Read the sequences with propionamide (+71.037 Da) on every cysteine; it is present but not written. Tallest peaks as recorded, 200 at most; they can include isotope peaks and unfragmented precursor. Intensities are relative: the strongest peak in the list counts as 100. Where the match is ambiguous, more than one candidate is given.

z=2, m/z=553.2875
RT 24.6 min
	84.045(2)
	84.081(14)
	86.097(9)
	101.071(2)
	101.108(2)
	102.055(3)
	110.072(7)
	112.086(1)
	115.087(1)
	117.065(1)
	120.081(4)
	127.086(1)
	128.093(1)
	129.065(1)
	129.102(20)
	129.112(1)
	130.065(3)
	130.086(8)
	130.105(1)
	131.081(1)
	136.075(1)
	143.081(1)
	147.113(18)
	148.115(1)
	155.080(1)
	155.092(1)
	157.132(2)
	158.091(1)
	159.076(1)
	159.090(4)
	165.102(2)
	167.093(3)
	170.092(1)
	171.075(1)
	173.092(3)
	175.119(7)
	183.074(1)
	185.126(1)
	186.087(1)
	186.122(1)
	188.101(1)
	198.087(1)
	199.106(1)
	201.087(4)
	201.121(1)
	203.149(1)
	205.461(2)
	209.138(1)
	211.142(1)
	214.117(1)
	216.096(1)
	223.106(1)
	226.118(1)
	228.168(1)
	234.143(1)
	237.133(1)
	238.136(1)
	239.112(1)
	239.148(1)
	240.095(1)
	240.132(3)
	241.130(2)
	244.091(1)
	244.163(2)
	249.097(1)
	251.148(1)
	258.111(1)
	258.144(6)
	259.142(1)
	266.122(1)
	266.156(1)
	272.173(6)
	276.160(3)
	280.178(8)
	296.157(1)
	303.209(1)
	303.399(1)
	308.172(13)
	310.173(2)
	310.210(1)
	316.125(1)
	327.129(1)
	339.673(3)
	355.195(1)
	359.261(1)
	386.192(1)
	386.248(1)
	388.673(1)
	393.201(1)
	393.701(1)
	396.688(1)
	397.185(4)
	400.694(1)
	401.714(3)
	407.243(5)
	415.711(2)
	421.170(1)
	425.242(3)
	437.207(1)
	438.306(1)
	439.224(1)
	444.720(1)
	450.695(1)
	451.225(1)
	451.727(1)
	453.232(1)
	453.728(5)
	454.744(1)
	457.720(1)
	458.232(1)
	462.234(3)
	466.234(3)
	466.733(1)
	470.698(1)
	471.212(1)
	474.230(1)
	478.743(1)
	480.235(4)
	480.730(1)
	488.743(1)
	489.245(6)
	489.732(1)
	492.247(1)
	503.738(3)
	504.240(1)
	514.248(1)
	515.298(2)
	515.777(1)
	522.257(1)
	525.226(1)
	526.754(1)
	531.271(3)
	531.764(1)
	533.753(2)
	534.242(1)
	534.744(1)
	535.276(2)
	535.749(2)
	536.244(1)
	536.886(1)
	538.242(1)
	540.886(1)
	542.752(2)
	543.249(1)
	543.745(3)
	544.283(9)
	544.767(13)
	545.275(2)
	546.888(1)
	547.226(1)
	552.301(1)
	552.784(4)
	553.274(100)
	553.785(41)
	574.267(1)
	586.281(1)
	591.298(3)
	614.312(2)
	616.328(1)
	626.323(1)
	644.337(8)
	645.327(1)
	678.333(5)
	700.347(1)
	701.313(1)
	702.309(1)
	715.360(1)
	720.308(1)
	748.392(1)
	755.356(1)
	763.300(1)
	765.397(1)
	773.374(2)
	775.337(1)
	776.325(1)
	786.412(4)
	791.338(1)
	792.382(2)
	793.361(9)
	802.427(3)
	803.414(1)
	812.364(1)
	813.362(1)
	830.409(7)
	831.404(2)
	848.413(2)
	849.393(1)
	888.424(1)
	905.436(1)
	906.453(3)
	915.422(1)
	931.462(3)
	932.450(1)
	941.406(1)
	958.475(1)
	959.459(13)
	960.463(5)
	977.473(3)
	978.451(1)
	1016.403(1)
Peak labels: 147.11 [y1 +K], 276.16 [y2 +E], 462.23 [y3 +W], 720.31 [y5 +EE], 848.41 [y6 +K], 386.25 [b3 +TRK], 515.30 [b4 +E], 644.34 [b5 +E], 830.41 [b6 +W], 415.71 [b6^2], 959.46 [b7 +E], 480.24 [b7^2], 129.10 [y1-H2O], 130.09 [y1-NH3], 258.14 [y2-H2O], 702.31 [y5-H2O], 241.13 [b2-NH3], 626.32 [b5-H2O], 931.46 [a7], 544.28 [p-H2O^2], 544.77 [p-NH3^2], 84.05 [imm E-H2O], 84.08 [imm K-NH3], 101.11 [imm K], 102.06 [imm E], 112.09 [imm R-NH3], 129.11 [imm R], 159.09 [imm W], 148.12 [y1 M+1], 960.46 [b7 M+1]
Best candidate: TRKEEWEK (confident)
PTMs: none; Formula: C48H76N14O16; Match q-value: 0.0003; Protein: Actin-binding protein WASF2 (WASF2, Q9Y6W5); Precursor neutral mass: 1104.560 Da

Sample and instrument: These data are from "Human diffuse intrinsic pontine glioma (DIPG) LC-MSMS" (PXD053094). The sample is from Homo sapiens. Experimental condition: material: anti-Flag immunoprecipitate from whole-cell lysate; extract: Flag affinity pull-down, SDS-PAGE gel bands. Proteins were subjected to digestion with trypsin. How were the spectra acquired? On Q Exactive HF, using HCD.